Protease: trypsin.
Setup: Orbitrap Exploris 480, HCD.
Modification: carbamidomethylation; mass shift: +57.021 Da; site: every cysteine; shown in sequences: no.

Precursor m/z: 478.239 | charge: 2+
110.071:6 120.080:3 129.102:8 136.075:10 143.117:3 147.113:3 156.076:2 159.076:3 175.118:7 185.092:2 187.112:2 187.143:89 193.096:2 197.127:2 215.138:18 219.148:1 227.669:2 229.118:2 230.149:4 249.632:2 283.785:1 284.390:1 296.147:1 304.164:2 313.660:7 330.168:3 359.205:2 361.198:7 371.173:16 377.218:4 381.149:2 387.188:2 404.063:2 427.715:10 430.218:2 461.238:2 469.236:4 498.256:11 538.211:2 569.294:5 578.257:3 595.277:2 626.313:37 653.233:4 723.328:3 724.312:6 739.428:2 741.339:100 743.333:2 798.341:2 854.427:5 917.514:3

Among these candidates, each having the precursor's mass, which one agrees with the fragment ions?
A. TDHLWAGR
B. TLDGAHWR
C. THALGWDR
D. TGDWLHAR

Chosen: B (TLDGAHWR). Matches (b and y ions) = 3 for A, 14 for B, 3 for C and 4 for D.

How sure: 99%
Fragment matches:
* 110.071 = immonium H
* 175.118 = y1
* 187.143 = a2
* 197.127 = b2-H2O
* 215.138 = b2
* 229.118 = int LD
* 313.660 = y5++
* 330.168 = b3
* 361.198 = y2
* 371.173 = y6++
* 381.149 = int DGAH
* 387.188 = b4
* 427.715 = y7++
* 469.236 = precursor-H2O++
* 498.256 = y3
* 569.294 = y4
* 595.277 = b6
* 626.313 = y5
* 723.328 = y6-H2O
* 724.312 = y6-NH3
* 741.339 = y6
* 854.427 = y7